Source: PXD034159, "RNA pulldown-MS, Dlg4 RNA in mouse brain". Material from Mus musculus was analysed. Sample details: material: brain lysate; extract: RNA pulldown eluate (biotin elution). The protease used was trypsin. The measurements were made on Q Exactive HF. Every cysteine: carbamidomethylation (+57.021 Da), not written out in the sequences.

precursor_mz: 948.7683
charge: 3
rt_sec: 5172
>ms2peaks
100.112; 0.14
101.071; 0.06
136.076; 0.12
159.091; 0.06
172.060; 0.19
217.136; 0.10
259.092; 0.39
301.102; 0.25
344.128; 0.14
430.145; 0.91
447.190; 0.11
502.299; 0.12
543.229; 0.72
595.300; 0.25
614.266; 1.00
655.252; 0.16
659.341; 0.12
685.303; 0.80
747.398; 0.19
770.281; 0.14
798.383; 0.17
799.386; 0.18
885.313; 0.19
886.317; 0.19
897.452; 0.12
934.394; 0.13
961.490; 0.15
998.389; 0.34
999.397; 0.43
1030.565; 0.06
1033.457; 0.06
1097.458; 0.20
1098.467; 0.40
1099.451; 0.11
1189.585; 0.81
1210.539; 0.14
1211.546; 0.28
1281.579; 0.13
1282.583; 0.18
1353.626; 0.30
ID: MLSDLVEFCDQM(ox)GLPMDVSSAGALNK, 0.60
Ions assigned: 101.071 -> imm Q; 217.136 -> a_2; 447.190 -> b_4; 502.299 -> y_5; 595.300 -> y_12^2+; 659.341 -> b_6; 747.398 -> y_8; 961.490 -> y_10; 1189.585 -> y_12